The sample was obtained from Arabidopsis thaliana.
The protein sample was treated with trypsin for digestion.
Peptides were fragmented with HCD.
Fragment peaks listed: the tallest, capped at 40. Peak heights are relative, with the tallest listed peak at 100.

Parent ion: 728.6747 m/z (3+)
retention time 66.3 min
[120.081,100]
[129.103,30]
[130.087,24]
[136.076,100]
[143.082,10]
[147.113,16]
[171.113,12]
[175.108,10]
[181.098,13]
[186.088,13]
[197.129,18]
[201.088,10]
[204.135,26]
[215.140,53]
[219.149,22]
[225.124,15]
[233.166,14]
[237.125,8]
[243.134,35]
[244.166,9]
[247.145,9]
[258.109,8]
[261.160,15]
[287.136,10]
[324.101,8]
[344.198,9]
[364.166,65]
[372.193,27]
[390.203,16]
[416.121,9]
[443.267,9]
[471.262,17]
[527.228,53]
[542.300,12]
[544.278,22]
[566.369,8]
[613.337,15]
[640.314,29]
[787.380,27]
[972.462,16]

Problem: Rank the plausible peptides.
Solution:
1. ELFVAAEGMYTGQFLYC[Carbamidomethyl]GK (99%)

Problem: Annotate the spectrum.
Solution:
F immonium: 120.081
y1-H2O: 129.103
y1-NH3: 130.087
Y immonium: 136.076
internal-AA: 143.082
y1: 147.113
internal-VA: 171.113
internal-GQ: 186.088
internal-AE: 201.088
y2: 204.135
a2: 215.140
internal-FV-CO: 219.149
b2-H2O: 225.124
internal-LF-CO: 233.166
b2: 243.134
internal-FV: 247.145
internal-AEG: 258.109
internal-LF: 261.160
internal-TGQ: 287.136
internal-YC[Carbamidomethyl]: 324.101
y3: 364.166
b3-H2O: 372.193
b3: 390.203
b4-H2O: 471.262
y4: 527.228
b5-H2O: 542.300
b6-H2O: 613.337
y5: 640.314
y6: 787.380
y8: 972.462